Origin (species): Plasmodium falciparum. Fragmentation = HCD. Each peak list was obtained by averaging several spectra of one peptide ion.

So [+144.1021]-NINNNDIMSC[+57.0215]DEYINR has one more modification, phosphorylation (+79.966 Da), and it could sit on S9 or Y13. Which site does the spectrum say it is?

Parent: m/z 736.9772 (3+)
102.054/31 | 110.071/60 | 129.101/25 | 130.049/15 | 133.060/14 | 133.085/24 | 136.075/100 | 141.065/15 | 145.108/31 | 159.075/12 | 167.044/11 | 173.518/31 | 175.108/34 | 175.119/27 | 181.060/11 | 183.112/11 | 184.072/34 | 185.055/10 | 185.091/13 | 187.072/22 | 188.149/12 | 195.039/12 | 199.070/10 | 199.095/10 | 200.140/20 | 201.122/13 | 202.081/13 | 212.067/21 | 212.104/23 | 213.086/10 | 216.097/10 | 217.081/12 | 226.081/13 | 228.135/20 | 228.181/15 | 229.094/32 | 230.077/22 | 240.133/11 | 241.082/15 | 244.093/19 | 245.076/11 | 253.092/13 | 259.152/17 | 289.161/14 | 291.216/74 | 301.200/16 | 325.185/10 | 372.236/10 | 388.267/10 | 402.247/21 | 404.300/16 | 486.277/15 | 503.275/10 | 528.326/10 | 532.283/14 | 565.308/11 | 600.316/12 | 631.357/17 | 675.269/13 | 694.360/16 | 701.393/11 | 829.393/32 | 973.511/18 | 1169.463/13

There is a fit between y4 at 565.308 and y5 at 694.360 and S9, and none between y4 at 565.308 and y5 at 694.360 and Y13. The site of modification is S9; the peptide is [+144.1021]-NINNNDIMS[+79.9663]C[+57.0215]DEYINR.

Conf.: 99%
Explained peaks: 102.054: imm. E, 136.075: imm. Y, 145.108: tag ion, 175.119: y1, 259.152: b1, 289.161: y2, 372.236: b2, 402.247: y3, 486.277: b3, 565.308: y4, 600.316: b4, 694.360: y5, 829.393: b6, 1169.463: y9-H3PO4